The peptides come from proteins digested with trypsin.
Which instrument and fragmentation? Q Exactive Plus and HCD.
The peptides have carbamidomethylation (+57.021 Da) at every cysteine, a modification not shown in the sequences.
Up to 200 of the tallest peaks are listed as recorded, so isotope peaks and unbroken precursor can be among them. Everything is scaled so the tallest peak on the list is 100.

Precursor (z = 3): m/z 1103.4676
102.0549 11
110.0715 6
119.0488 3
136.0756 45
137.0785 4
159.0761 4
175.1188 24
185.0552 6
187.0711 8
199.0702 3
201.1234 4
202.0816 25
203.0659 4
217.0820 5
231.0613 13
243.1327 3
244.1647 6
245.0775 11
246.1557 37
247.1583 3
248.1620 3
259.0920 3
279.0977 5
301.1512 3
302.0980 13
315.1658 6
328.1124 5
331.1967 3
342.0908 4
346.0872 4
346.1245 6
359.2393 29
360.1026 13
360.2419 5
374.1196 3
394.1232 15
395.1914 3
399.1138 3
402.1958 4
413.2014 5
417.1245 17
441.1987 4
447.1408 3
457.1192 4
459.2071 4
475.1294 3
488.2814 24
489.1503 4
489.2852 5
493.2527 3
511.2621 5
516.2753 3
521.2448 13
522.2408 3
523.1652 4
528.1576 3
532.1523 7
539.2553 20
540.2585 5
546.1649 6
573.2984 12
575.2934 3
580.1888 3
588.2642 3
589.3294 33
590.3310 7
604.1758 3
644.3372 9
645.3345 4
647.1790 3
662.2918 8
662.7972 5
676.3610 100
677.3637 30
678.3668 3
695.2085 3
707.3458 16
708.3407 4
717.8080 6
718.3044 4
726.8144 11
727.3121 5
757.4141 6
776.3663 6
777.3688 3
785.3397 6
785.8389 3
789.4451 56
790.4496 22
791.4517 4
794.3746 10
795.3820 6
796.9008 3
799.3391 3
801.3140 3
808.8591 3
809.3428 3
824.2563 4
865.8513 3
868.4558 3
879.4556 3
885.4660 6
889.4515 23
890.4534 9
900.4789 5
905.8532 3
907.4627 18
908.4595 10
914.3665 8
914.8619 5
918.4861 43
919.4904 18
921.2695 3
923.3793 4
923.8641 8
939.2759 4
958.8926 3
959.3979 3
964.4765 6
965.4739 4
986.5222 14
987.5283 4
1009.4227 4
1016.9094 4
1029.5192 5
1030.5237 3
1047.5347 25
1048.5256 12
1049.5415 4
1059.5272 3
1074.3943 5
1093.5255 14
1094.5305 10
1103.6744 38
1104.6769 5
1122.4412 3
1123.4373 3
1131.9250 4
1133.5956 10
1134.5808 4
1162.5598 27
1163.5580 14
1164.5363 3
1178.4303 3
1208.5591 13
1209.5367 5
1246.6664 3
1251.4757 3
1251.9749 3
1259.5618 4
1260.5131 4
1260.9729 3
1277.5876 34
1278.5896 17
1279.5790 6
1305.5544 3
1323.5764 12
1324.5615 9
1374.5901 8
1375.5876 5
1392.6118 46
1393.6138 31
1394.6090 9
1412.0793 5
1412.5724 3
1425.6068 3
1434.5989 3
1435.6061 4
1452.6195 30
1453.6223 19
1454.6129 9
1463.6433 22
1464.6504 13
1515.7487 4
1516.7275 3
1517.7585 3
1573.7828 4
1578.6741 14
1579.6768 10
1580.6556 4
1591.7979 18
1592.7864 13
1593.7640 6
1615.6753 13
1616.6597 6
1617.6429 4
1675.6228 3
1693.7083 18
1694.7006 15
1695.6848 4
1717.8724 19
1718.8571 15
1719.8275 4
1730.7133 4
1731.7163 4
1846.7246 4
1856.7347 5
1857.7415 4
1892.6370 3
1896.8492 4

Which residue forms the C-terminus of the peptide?
R, arginine.

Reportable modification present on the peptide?
No, nothing to report.

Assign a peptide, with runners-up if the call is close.
SNISHPASIGEDDEYDDADDDEELSTEIAR, near certain, 99%

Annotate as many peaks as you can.
175.1188 = y1 | 246.1557 = y2 | 359.2393 = y3 | 488.2814 = y4 | 589.3294 = y5 | 676.3610 = y6 | 789.4451 = y7 | 918.4861 = y8 | 1047.5347 = y9 | 1162.5598 = y10 | 1277.5876 = y11 | 1392.6118 = y12 | 1463.6433 = y13 | 1578.6741 = y14 | 1693.7083 = y15 | 202.0816 = b2 | 315.1658 = b3 | 402.1958 = b4 | 539.2553 = b5 | 707.3458 = b7 | 794.3746 = b8 | 907.4627 = b9 | 964.4765 = b10 | 1093.5255 = b11 | 1208.5591 = b12 | 1323.5764 = b13 | 662.2918 = b13(2+) | 1452.6195 = b14 | 726.8144 = b14(2+) | 1615.6753 = b15 | 1730.7133 = b16 | 865.8513 = b16(2+) | 923.3793 = b17(2+) | 958.8926 = b18(2+) | 900.4789 = y8-H2O | 1029.5192 = y9-H2O | 1259.5618 = y11-H2O | 1374.5901 = y12-H2O | 185.0552 = b2-NH3 | 521.2448 = b5-H2O | 776.3663 = b8-H2O | 889.4515 = b9-H2O | 1434.5989 = b14-H2O | 1435.6061 = b14-NH3 | 717.8080 = b14-H2O(2+) | 799.3391 = b15-H2O(2+) | 914.3665 = b17-H2O(2+) | 1251.4757 = b23-H2O(2+) | 511.2621 = a5 | 159.0761 = AS internal | 187.0711 = GE internal | 201.1234 = IS internal | 203.0659 = DD-CO internal | 217.0820 = ED-CO internal | 231.0613 = DD internal | 243.1327 = EL internal | 245.0775 = ED internal | 259.0920 = EE internal | 279.0977 = YD internal | 302.0980 = GED internal | 342.0908 = EDD-H2O internal | 346.0872 = DDD internal | 360.1026 = EDD internal | 374.1196 = DEE internal | 394.1232 = YDD internal | 417.1245 = GEDD internal | 459.2071 = EELS internal | 475.1294 = DDDE internal | 523.1652 = DDEY internal | 102.0549 = immonium E | 110.0715 = immonium H | 136.0756 = immonium Y | 137.0785 = immonium Y+i | 247.1583 = y2+i | 360.2419 = y3+i | 489.2852 = y4+i | 540.2585 = b5+i | 590.3310 = y5+i | 662.7972 = b13(2+)+i | 677.3637 = y6+i | 678.3668 = y6+2i | 718.3044 = b14-H2O(2+)+i | 727.3121 = b14(2+)+i | 777.3688 = b8-H2O+i | 790.4496 = y7+i | 791.4517 = y7+2i | 795.3820 = b8+i | 890.4534 = b9-H2O+i | 908.4595 = b9+i | 914.8619 = b17-H2O(2+)+i | 919.4904 = y8+i | 959.3979 = b18(2+)+i | 965.4739 = b10+i | 1030.5237 = y9-H2O+i | 1094.5305 = b11+i | 1163.5580 = y10+i | 1251.9749 = b23-H2O(2+)+i | 1278.5896 = y11+i | 1375.5876 = y12-H2O+i | 1393.6138 = y12+i | 1394.6090 = y12+2i | 1453.6223 = b14+i | 1464.6504 = y13+i | 1579.6768 = y14+i | 1694.7006 = y15+i | 1731.7163 = b16+i

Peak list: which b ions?
b2, b3, b4, b5, b7, b8, b9, b10, b11, b12, b13, b14, b15, b16, b17 and b18.